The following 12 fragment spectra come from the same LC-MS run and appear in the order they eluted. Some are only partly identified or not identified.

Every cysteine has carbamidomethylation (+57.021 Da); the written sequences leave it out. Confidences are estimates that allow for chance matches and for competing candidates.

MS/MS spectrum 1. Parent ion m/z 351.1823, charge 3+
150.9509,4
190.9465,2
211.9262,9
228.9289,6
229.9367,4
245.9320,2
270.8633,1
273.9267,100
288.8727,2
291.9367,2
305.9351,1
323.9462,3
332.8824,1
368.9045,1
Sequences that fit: unknown

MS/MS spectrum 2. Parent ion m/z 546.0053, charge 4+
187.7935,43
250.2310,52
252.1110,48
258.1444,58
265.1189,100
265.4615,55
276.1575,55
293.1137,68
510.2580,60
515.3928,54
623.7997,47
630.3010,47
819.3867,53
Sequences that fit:
* YELNEENKDNIKNEGDEK, probability 60%
* anything else, probability 40%
Interpreted peaks:
187.7935,43 n/a
250.2310,52 n/a
252.1110,48 n/a
258.1444,58 y2-18
265.1189,100 a2
265.4615,55 n/a
276.1575,55 y2
293.1137,68 b2
510.2580,60 n/a
515.3928,54 n/a
623.7997,47 n/a
630.3010,47 y16^3
819.3867,53 y7

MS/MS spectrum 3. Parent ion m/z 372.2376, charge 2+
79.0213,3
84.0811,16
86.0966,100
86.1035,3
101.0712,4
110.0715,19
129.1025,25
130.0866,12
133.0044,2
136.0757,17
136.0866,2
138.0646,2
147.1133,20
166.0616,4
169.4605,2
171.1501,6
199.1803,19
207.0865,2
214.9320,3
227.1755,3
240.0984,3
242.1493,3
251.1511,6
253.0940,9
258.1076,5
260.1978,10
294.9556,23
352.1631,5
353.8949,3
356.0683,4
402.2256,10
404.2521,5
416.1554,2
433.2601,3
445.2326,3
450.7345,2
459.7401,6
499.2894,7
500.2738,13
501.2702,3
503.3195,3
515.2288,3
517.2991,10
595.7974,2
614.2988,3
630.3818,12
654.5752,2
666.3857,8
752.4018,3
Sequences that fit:
* ILEAGIK, probability 55%
* anything else, probability 45%
Interpreted peaks:
79.0213,3 n/a
84.0811,16 imm K-17
86.0966,100 imm L/I
86.1035,3 n/a
101.0712,4 n/a
110.0715,19 n/a
129.1025,25 y1-18
130.0866,12 y1-17
133.0044,2 n/a
136.0757,17 n/a
136.0866,2 n/a
138.0646,2 n/a
147.1133,20 y1
166.0616,4 n/a
169.4605,2 n/a
171.1501,6 n/a
199.1803,19 a2
207.0865,2 n/a
214.9320,3 n/a
227.1755,3 b2
240.0984,3 internal EAG-18
242.1493,3 internal AGI
251.1511,6 n/a
253.0940,9 n/a
258.1076,5 internal EAG
260.1978,10 y2
294.9556,23 n/a
352.1631,5 n/a
353.8949,3 n/a
356.0683,4 n/a
402.2256,10 n/a
404.2521,5 n/a
416.1554,2 n/a
433.2601,3 n/a
445.2326,3 n/a
450.7345,2 n/a
459.7401,6 n/a
499.2894,7 y5-18
500.2738,13 y5-17
501.2702,3 n/a
503.3195,3 n/a
515.2288,3 n/a
517.2991,10 y5
595.7974,2 n/a
614.2988,3 n/a
630.3818,12 y6
654.5752,2 n/a
666.3857,8 n/a
752.4018,3 n/a
Probably mixed in: VVDHYVGSLK/3 at m/z 372.87, with 404.2521 y4; 503.3195 y5; 614.2988 b5; 666.3857 y6

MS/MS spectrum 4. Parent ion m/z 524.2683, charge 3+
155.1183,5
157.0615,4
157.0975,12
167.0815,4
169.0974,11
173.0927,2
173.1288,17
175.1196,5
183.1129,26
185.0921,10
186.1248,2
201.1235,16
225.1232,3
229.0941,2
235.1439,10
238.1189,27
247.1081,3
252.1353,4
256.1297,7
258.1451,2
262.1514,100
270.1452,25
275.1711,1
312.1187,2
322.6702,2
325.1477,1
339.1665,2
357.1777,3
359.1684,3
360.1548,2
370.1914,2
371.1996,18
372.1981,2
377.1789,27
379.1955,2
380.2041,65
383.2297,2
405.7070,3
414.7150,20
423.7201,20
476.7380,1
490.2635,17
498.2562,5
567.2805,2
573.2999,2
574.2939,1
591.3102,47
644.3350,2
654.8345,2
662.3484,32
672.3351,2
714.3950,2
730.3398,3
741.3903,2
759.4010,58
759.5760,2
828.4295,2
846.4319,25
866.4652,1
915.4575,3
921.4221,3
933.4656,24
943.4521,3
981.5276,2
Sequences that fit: no peptide assigned

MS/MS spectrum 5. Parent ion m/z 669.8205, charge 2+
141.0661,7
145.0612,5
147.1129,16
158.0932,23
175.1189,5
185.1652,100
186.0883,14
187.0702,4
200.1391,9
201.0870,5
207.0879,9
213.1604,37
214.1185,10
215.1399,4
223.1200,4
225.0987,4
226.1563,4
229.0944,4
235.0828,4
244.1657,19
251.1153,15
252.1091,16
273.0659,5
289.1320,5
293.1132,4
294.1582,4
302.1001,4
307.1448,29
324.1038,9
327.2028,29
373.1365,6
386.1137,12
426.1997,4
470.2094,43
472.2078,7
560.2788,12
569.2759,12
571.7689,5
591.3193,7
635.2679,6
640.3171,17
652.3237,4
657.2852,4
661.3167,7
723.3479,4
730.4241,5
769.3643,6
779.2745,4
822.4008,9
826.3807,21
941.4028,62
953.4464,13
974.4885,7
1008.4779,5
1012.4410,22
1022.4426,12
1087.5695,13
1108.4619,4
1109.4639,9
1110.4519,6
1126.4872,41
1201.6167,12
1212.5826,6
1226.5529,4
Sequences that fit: unidentified
A peptide near this m/z would explain some peaks: LVNANGEAVYCK/2 at m/z 669.33, with 147.1129 y1; 213.1604 b2; 307.1448 y2; 327.2028 b3; 470.2094 y3; 569.2759 y4; 640.3171 y5; 826.3807 y7

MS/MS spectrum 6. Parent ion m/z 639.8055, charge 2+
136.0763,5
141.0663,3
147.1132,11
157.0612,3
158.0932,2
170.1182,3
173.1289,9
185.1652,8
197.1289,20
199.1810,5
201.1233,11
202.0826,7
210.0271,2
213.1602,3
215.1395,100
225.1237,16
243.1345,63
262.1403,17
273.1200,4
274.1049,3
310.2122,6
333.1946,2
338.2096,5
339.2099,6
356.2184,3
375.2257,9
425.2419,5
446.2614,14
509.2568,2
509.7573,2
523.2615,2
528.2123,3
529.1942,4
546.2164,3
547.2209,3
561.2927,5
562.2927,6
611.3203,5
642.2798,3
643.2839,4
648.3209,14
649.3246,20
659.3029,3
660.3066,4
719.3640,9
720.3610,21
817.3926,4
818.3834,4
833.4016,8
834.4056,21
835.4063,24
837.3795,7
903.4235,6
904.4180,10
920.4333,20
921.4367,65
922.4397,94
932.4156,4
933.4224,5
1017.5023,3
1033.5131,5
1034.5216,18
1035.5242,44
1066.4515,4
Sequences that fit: no confident match

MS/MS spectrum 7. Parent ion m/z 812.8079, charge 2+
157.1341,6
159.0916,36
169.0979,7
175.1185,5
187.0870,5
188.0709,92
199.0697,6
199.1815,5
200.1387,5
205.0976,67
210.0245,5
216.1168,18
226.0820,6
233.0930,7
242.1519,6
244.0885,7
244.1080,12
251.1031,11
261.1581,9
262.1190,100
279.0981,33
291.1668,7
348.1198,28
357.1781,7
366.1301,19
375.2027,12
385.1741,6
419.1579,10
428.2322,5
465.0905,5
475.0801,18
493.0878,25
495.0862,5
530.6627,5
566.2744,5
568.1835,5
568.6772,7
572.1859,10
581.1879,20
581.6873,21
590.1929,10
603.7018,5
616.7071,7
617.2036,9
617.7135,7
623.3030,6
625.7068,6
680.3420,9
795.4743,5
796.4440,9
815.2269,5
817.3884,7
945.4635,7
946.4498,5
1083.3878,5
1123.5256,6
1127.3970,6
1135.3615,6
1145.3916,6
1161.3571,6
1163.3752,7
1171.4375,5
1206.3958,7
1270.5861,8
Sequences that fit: no confident match

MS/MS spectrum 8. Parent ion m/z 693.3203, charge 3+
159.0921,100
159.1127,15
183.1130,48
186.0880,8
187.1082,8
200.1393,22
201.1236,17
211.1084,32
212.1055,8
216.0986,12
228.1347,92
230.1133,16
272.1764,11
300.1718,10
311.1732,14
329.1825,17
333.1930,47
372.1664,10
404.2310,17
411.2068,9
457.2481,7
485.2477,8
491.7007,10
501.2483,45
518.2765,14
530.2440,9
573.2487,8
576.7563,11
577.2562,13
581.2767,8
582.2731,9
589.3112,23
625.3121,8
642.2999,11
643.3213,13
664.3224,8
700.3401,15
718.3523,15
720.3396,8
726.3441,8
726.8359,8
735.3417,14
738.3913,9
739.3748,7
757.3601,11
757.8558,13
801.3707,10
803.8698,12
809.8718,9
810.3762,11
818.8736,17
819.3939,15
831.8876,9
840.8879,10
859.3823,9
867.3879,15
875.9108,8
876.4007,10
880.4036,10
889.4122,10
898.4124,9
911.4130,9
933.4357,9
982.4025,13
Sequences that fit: unknown

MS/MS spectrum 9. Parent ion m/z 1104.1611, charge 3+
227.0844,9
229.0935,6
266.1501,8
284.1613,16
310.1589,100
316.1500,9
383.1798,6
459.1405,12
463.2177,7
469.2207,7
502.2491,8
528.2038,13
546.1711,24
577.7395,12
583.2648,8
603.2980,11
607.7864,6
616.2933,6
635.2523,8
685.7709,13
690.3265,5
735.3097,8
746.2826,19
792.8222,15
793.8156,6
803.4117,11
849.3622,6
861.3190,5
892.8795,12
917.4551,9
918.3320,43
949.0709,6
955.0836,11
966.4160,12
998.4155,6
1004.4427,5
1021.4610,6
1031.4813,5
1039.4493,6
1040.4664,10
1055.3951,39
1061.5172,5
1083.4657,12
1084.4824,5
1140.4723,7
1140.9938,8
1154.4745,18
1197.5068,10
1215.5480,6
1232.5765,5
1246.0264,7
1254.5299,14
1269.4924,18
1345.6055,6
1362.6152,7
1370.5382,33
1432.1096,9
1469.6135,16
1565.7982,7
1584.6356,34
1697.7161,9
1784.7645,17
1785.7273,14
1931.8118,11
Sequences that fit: none found

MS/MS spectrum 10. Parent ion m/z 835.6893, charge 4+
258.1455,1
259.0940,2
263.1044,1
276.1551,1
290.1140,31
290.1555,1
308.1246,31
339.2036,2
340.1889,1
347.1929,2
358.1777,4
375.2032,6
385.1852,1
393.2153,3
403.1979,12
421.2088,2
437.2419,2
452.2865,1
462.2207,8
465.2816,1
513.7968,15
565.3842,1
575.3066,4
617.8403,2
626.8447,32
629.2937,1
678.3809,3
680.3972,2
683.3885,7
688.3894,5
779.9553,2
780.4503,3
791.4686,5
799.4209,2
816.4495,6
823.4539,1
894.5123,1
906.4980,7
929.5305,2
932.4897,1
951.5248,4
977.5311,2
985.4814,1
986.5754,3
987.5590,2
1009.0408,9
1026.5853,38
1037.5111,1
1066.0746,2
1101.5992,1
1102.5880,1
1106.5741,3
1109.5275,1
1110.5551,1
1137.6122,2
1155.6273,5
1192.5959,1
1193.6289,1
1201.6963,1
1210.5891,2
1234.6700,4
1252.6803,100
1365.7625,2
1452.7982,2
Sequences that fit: not identified

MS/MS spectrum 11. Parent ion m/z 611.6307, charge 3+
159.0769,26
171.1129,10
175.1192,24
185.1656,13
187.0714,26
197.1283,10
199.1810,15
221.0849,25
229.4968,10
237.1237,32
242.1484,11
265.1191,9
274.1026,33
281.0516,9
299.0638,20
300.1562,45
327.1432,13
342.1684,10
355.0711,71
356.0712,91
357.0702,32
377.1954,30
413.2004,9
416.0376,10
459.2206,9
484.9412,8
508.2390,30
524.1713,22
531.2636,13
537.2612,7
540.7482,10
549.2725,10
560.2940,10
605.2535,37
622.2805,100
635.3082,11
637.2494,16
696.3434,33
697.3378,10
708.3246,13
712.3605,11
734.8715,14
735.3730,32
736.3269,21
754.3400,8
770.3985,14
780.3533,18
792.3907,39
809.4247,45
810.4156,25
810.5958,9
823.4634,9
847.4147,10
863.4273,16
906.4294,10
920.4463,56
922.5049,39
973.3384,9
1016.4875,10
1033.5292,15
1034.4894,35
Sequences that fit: unassigned

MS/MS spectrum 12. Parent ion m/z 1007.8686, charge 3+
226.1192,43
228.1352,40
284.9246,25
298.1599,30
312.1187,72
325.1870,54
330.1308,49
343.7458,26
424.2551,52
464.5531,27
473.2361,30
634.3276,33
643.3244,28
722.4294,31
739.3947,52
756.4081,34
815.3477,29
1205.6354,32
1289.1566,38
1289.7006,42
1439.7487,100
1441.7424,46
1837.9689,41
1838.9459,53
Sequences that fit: no peptide assigned

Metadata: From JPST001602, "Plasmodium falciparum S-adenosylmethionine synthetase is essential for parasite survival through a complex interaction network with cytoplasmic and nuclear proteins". Enzyme: trypsin. Peptides were fragmented with HCD.